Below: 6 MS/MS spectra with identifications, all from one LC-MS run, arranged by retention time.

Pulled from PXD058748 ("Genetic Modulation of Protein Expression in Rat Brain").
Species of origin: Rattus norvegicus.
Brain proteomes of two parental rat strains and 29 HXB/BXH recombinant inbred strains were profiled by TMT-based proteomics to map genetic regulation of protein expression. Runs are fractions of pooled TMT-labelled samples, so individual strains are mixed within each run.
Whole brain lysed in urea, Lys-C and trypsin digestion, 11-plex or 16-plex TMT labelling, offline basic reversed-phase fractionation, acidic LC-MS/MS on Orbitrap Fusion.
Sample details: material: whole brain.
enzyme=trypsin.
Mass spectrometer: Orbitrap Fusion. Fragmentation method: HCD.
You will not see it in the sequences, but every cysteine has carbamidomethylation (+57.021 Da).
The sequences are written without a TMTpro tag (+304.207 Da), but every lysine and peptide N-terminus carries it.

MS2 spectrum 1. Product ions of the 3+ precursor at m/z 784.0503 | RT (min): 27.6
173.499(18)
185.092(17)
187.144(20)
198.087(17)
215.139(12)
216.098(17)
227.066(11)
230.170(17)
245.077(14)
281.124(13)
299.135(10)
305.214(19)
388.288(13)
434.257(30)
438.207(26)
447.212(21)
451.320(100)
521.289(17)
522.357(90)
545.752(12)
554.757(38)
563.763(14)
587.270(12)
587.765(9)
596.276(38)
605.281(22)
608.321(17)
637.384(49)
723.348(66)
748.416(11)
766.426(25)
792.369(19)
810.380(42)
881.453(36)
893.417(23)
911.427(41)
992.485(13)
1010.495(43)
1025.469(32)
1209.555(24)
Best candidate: ESSDSTNTTIEDEDAK
Confidence in the match: almost certain
Formula: C83[13C]14H158N20[15N]4O42; Precursor mass error: -1.1 ppm
Assignments:
- 187.144: int. TI-CO
- 198.087: int. TN-H2O
- 215.139: int. TI
- 216.098: int. TN
- 227.066: int. ED-H2O
- 245.077: int. ED
- 305.214: whole tag
- 434.257: b1+
- 451.320: y1+
- 521.289: b2+
- 522.357: y2+
- 608.321: b3+
- 637.384: y3+
- 723.348: b4+
- 748.416: y4-H2O+
- 766.426: y4+
- 792.369: b5-H2O+
- 810.380: b5+
- 881.453: y5+
- 893.417: b6-H2O+
- 911.427: b6+
- 992.485: y6-H2O+
- 1010.495: y6+
- 1025.469: b7+
- 1209.555: b9-H2O+

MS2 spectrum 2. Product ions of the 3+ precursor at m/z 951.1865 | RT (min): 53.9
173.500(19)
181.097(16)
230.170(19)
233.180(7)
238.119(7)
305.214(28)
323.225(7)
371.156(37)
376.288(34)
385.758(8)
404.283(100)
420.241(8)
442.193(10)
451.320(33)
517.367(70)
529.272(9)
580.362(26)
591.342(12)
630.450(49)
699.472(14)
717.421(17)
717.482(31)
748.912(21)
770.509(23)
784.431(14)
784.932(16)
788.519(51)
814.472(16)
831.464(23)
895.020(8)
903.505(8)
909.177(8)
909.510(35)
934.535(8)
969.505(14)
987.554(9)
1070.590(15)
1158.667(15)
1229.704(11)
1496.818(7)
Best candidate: VIISTPSADAPMFVMGVNHEK
Confidence in the match: highly likely
Formula: C115[13C]14H209N27[15N]4O36S2; Precursor mass error: +3.8 ppm
Assignments:
- 305.214: whole tag
- 371.156: int. PSAD
- 376.288: a1+
- 404.283: b1+
- 442.193: int. PSADA
- 451.320: y1+
- 517.367: b2+
- 580.362: y2+
- 630.450: b3+
- 699.472: b4-H2O+
- 717.421: y3+
- 717.482: b4+
- 831.464: y4+
- 987.554: y6+

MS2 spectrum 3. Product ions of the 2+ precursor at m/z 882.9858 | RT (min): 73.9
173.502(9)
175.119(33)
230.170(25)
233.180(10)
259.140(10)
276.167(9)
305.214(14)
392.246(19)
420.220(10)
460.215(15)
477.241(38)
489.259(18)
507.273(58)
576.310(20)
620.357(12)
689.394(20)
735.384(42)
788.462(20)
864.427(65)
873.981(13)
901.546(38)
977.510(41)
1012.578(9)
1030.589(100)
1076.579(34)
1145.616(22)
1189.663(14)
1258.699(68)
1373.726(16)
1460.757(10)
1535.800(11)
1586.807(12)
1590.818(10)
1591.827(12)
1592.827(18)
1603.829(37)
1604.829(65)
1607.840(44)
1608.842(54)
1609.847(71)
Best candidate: SDIDEIVLVGGSTR
Confidence in the match: almost certain
Formula: C69[13C]7H130N18[15N]2O27; Precursor mass error: -1.1 ppm
Assignments:
- 175.119: y1+
- 259.140: y2-NH3+
- 276.167: y2+
- 305.214: whole tag
- 392.246: b1+
- 420.220: y4+
- 460.215: y5-NH3+
- 477.241: y5+
- 489.259: b2-H2O+
- 507.273: b2+
- 576.310: y6+
- 620.357: b3+
- 689.394: y7+
- 735.384: b4+
- 788.462: y8+
- 864.427: b5+
- 873.981: precursor-H2O++
- 901.546: y9+
- 977.510: b6+
- 1012.578: y10-H2O+
- 1030.589: y10+
- 1076.579: b7+
- 1145.616: y11+
- 1189.663: b8+
- 1258.699: y12+
- 1373.726: y13+

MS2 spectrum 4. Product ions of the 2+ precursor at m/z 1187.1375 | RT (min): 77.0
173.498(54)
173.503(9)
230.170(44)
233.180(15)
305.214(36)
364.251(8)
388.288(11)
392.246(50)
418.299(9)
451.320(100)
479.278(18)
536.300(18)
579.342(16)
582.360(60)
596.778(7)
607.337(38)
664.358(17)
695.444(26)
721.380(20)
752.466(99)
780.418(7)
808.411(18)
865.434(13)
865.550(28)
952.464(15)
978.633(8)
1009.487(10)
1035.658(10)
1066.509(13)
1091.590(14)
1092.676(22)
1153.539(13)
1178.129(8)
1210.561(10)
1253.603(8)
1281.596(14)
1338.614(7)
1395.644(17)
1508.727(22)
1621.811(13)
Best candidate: SSGAGGSGSGGSGAGGLIGLMK
Confidence in the match: almost certain
Formula: C86[13C]14H171N25[15N]4O34S; Precursor mass error: -0.4 ppm
Assignments:
- 305.214: whole tag
- 364.251: a1+
- 392.246: b1+
- 451.320: y1+
- 479.278: b2+
- 536.300: b3+
- 579.342: a4+
- 582.360: y2+
- 607.337: b4+
- 664.358: b5+
- 695.444: y3+
- 721.380: b6+
- 752.466: y4+
- 780.418: a7+
- 808.411: b7+
- 865.434: b8+
- 865.550: y5+
- 952.464: b9+
- 978.633: y6+
- 1009.487: b10+
- 1035.658: y7+
- 1066.509: b11+
- 1092.676: y8+
- 1153.539: b12+
- 1178.129: precursor-H2O++
- 1210.561: b13+
- 1253.603: a14+
- 1281.596: b14+
- 1338.614: b15+
- 1395.644: b16+
- 1508.727: b17+
- 1621.811: b18+

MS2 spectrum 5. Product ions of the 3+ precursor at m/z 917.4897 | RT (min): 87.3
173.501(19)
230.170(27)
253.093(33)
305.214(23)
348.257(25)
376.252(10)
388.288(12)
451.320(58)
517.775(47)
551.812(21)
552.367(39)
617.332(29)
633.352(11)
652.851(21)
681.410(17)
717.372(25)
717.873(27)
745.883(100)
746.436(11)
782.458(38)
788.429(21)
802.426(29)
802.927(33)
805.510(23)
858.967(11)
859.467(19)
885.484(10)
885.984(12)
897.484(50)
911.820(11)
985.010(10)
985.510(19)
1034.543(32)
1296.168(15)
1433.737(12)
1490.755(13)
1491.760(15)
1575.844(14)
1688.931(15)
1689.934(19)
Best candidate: ERVEAVNMAEGIIHDTETK
Confidence in the match: almost certain
Formula: C105[13C]14H198N28[15N]4O39S; Precursor mass error: -3.4 ppm
Assignments:
- 253.093: int. HD
- 305.214: whole tag
- 451.320: y1+
- 517.775: y6++
- 551.812: b7++
- 552.367: y2+
- 617.332: b8++
- 652.851: b9++
- 681.410: y3+
- 717.372: b10++
- 717.873: b10++ M+1
- 745.883: b11++
- 782.458: y4+
- 802.426: b12++
- 802.927: b12++ M+1
- 858.967: b13++
- 859.467: b13++ M+1
- 897.484: y5+
- 911.820: precursor-NH3+++
- 985.010: b15++
- 985.510: b15++ M+1
- 1034.543: y6+
- 1433.737: b10+
- 1490.755: b11+
- 1491.760: b11+ M+1

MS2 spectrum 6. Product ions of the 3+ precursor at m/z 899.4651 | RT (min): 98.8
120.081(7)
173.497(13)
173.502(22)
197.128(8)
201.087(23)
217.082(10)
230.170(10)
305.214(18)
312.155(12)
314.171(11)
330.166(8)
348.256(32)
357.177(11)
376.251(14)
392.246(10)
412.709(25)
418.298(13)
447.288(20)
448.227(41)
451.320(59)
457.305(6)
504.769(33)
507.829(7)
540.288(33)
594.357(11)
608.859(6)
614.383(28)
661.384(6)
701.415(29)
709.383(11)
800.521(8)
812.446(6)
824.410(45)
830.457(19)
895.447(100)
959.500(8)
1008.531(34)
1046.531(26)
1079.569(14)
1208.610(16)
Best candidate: AAFDDAIAELDTLSEESYK
Confidence in the match: almost certain
Formula: C107[13C]14H188N22[15N]4O42; Precursor mass error: +0.3 ppm
Assignments:
- 120.081: immonium F
- 201.087: int. AE
- 217.082: int. DT
- 305.214: whole tag
- 312.155: int. LDT-H2O
- 314.171: int. IAE
- 330.166: int. LDT
- 348.256: a1+
- 376.251: b1+
- 447.288: b2+
- 451.320: y1+
- 594.357: b3+
- 614.383: y2+
- 701.415: y3+
- 709.383: b4+
- 812.446: y4-H2O+
- 824.410: b5+
- 830.457: y4+
- 895.447: b6+
- 959.500: y5+
- 1008.531: b7+
- 1046.531: y6+
- 1079.569: b8+
- 1208.610: b9+